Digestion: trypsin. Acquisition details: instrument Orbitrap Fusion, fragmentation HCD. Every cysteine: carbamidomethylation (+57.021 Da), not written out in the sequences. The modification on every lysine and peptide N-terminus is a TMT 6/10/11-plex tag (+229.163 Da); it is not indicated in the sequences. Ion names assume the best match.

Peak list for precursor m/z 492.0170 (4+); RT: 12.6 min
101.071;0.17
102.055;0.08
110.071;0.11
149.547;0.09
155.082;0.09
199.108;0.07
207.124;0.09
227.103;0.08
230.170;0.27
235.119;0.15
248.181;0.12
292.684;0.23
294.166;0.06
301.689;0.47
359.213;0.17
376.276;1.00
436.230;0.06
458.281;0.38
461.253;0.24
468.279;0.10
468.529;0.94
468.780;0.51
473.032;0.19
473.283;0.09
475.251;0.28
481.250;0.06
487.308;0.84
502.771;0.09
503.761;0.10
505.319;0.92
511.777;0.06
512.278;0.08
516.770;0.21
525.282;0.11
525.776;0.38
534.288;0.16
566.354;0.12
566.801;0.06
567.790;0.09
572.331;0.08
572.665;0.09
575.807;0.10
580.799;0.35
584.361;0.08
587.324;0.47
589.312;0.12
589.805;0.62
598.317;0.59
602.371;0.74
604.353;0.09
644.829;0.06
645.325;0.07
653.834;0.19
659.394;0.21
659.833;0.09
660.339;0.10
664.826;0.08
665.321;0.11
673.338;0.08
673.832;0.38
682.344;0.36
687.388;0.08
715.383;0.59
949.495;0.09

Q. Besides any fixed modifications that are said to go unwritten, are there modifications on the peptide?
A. No modification to report.

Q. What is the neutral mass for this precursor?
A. The neutral mass is 1964.039 Da, from (m/z − 1.00728) × 4.

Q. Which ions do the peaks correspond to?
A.
- y1 +K, 376.276
- y2 +E, 505.319
- y3 +P, 602.371
- y3^2, 301.689
- y4 +G, 659.394
- b1 +E, 359.213
- b2 +V, 458.281
- b3 +E, 587.324
- b4 +Q, 715.383
- b6 +PH, 949.495
- b6^2, 475.251
- b7^2 +T, 525.776
- b8^2 +Q, 589.805
- b9^2 +Q, 653.834
- b10^2 +G, 682.344
- y2-18, 487.308
- y3-18, 584.361
- y3-18^2, 292.684
- b7-18^2, 516.770
- b8-18^2, 580.799
- b9-18^2, 644.829
- b9-17^2, 645.325
- b10-18^2, 673.338
- b10-17^2, 673.832
- a4, 687.388
- internal GP, 155.082
- internal PE-28, 199.108
- internal PH-28, 207.124
- internal PE, 227.103
- internal PH, 235.119
- imm. Q, 101.071
- imm. E, 102.055
- imm. H, 110.071
- cleaved tag, 230.170

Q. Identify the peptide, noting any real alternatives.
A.
1. EVEQPHTQQGPEK, probability 99%

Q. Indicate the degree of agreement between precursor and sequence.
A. The m/z calculates to 492.0165, so the error is +1.0 ppm.

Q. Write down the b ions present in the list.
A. b1, b2, b3, b4, b6, b7, b8, b9 and b10.

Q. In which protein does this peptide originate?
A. Leucine-rich repeat-containing protein 37A (LRRC37A, A6NMS7), residues 1213 to 1225 (not unique: other genes encoding it, 1).